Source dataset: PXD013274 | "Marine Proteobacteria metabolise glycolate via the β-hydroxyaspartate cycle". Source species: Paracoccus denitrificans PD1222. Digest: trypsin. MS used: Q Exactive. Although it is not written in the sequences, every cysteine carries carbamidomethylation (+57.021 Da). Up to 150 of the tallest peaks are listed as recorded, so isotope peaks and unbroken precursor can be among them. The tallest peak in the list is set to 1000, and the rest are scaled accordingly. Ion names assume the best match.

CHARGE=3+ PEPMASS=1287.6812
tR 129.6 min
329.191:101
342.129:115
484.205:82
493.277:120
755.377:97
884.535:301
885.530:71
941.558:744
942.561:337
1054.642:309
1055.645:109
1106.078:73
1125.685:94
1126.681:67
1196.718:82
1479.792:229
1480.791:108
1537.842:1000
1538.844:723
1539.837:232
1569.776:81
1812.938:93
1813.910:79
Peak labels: 329.191 y3, 884.535 y8, 941.558 y9, 1054.642 y10, 1125.685 y11, 1196.718 y12, 1537.842 y15, 755.377 b8, 1812.938 b19, 1106.078 b23^2+, 342.129 internal-PED, 484.205 internal-PEDAA, 493.277 internal-PGPGIA, 942.561 y9 iso1, 1055.645 y10 iso1, 1126.681 y11 iso1, 1538.844 y15 iso1, 1539.837 y15 iso2
Top candidate: AFDPGPGIAPGIHPSAVIDPTAELPEDAAIGPFVVIGPR
Certainty: fairly confident
Chemical formula: C178H274N44O52; Mass error: +1.8 ppm; Backbone bonds with an ion: 10 of 38; Taxon: Paracoccus denitrificans; Measured neutral mass: 3860.022 Da